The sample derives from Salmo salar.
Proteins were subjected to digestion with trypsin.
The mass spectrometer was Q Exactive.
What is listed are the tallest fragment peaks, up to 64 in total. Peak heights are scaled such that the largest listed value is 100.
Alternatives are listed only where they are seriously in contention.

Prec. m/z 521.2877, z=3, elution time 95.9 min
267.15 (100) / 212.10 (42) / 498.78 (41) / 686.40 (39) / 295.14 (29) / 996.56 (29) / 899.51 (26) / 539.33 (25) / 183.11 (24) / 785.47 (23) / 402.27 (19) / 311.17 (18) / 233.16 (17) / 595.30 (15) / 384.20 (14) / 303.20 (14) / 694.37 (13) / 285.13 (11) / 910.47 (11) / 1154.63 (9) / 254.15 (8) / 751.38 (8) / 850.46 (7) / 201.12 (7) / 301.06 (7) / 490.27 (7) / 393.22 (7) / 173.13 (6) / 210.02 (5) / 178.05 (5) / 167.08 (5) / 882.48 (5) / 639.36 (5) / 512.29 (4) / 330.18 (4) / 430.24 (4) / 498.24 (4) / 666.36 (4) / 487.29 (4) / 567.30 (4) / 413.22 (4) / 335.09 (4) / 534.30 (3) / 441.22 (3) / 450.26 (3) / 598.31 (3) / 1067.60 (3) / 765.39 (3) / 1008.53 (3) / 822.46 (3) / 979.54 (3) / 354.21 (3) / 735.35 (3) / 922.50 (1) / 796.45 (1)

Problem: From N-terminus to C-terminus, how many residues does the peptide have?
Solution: A total of 14 residues.

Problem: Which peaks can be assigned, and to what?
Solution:
173.13 IS-CO internal
183.11 IS-H2O internal
201.12 IS internal
212.10 PN internal
267.15 a2+
285.13 FH internal
295.14 b2+
303.20 y3+
311.17 PNV internal
384.20 VFH internal
393.22 HVGV internal
402.27 y4+
441.22 FHVG internal
450.26 y8++
490.27 y9-NH3++
498.24 NVFH internal
498.78 y9++
534.30 y10++
539.33 y5+
595.30 PNVFH internal
686.40 y6+
694.37 PNVFHV internal
785.47 y7+
882.48 y8-NH3+
899.51 y8+
979.54 y9-NH3+
996.56 y9+
1067.60 y10+
1154.63 y11+

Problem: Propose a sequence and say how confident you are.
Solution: FFISAPNVFHVGVK
How sure: 0.99

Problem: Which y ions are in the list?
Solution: y3, y4, y5, y6, y7, y8, y9, y10 and y11.

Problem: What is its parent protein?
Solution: Complement C4 (LOC106573398, A0ABM3EVL7), residues 24 to 37.

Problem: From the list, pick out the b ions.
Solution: b2.